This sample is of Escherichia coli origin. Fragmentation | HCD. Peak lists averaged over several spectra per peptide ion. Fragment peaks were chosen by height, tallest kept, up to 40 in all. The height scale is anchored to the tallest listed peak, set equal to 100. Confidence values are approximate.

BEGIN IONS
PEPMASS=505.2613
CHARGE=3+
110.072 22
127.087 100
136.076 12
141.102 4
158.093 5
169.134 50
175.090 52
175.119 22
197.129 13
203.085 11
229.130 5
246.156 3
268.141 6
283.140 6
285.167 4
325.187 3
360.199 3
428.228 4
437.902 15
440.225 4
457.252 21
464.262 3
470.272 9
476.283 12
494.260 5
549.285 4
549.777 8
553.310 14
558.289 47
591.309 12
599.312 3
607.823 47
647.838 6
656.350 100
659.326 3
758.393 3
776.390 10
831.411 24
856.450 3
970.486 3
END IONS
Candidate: AMPVQRPYNPNAR - 0.99
Mods: none
Theoretical neutral mass: 1512.7620 Da
Matched intensity: 69%
Bond coverage: 9 of 12
Source protein: Dipeptide-binding protein (dppA, P23847)
Location: 378-390
Fragment ions:
immonium Y 136.08
y1-NH3 158.09
int. PV-CO 169.13
a2 175.09
y1 175.12
int. PV 197.13
b2 203.09
y4^2 229.13
y2 246.16
int. PNA 283.14
int. QR 285.17
int. PVQ 325.19
y3 360.20
y11^3 437.90
y4-NH3 440.23
y4 457.25
y8^2 494.26
y9-NH3^2 549.78
y9^2 558.29
y10-NH3^2 599.31
y10^2 607.82
y11-NH3^2 647.84
y11^2 656.35
y7 831.41
y8-NH3 970.49